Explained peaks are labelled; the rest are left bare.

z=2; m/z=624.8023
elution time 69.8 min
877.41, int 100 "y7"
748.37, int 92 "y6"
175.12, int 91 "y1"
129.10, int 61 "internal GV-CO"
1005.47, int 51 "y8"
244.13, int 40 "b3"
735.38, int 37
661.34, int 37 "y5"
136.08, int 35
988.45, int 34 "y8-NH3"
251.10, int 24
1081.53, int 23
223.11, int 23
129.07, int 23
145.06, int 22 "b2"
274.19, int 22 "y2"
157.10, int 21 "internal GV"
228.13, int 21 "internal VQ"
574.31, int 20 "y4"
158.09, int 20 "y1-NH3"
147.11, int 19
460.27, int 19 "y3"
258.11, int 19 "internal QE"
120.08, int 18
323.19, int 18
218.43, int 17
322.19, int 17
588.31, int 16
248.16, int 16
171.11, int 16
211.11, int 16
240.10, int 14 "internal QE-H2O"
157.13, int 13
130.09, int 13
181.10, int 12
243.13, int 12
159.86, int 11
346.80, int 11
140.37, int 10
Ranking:
#1 SGVQESSNWVR (0.99)
Mods: none
Formula: C52H81N17O19
Theoretical neutral mass: 1247.5895 Da
Bond coverage: 9 of 10
Taxon: Aspergillus fumigatus
Order not shown by the fragments: S1-G2

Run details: Source organism: Aspergillus fumigatus CEA10. Conditions of this sample: strain: CEA10; extract: SDS buffer extract. enzyme=trypsin. Data acquired on Q Exactive HF.